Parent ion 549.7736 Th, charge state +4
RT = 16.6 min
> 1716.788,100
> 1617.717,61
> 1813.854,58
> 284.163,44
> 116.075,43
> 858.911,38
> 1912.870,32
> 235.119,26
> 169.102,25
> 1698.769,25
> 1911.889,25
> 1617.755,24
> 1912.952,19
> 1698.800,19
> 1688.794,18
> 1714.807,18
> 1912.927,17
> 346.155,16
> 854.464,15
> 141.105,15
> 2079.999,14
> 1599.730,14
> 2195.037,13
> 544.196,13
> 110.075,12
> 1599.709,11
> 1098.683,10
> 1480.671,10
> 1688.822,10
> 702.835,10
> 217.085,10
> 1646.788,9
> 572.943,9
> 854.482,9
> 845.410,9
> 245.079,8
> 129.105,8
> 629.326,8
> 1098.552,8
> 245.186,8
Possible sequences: {"HPEGQLKFHPDTDDVPVPAP": 0.90}
PTMs: none
Monoisotopic mass: 2195.0647 Da
Error: +0.3 ppm
Explained intensity: 47%
Cleavages seen: 5 of 19
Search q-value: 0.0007
Order taken from the database: H1-P2, E3-D14, P18-P20
Fragment assignments: 284.163 = y3+ +PAP; 235.119 = b2+ +HP; 1617.717 = b14+; 1716.788 = b15+ +V; 858.911 = b15++; 572.943 = b15+++; 1813.854 = b16+ +P; 1912.927 = b17+ +V; 346.155 = b3-H2O+; 1599.709 = b14-H2O+; 1698.800 = b15-H2O+

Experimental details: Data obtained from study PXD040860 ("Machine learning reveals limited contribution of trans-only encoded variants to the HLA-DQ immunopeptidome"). The sample was taken from Homo sapiens. Sample details: run type: fraction series; strain: IHW09084; material: HLA-homozygous B lymphoblastoid cells; medium: RPMI with 15% fetal bovine serum and sodium pyruvate; extract: HLA-DQ-bound peptides (SPVL3 antibody affinity eluate); fraction: RP-HPLC fraction 21. The peptides were measured without protease digestion. Recorded on TripleTOF 5600.